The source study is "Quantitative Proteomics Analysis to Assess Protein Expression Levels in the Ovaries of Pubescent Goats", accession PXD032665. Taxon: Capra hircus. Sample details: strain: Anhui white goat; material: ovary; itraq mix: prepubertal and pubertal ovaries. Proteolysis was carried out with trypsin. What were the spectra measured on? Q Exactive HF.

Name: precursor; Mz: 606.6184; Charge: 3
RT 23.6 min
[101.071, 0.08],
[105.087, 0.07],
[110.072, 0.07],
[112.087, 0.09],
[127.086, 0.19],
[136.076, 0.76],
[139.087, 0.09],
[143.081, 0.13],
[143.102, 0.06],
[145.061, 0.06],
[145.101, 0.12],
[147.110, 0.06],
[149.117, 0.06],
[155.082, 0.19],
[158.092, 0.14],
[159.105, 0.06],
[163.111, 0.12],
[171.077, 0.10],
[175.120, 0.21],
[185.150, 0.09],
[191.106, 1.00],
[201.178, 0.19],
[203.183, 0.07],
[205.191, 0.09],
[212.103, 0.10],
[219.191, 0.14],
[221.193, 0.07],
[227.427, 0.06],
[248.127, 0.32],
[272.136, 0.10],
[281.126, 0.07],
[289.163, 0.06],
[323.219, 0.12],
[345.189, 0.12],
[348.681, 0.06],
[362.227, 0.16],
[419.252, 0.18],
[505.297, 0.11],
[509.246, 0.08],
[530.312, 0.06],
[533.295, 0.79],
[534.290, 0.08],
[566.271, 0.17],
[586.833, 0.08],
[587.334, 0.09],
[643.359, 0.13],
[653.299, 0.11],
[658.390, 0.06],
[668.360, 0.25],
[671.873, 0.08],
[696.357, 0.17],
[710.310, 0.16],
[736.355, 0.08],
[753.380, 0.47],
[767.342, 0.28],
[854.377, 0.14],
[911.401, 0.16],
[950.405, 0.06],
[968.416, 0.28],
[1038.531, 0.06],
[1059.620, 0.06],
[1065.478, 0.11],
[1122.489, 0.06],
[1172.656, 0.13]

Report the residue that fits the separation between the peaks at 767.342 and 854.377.
Difference 87.035, in line with serine (S) (residue mass 87.032).

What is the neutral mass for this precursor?
1816.833 Da, i.e. (m/z − 1.00728) × 3.

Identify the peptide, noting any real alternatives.
1. (itraq8)-GGNYGPGGSGGSGGYGGR, probability 0.99

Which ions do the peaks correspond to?
y1 +R 175.120; y3 +GG 289.163; y5 +GY 509.246; y6 +G 566.271; y7 +S 653.299; y8 +G 710.310; y9 +G 767.342; y10 +S 854.377; y11 +G 911.401; y12 +G 968.416; y13 +P 1065.478; y14 +G 1122.489; b1 +(itraq8)-G 362.227; b2 +G 419.252; b3 +N 533.295; b4 +Y 696.357; b5 +G 753.380; y1-NH3 158.092; y3-NH3 272.136; y12-H2O 950.405; b5-NH3 736.355; a3 505.297; int. GP-CO 127.086; int. GS 145.061; int. GP 155.082; int. GPG 212.103; Imm-R-NH3 112.087; Imm-Y 136.076

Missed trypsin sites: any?
Zero.

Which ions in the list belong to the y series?
y1, y3, y5, y6, y7, y8, y9, y10, y11, y12, y13 and y14.

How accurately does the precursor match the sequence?
Against the calculated m/z of 606.6205, the error is -3.4 ppm.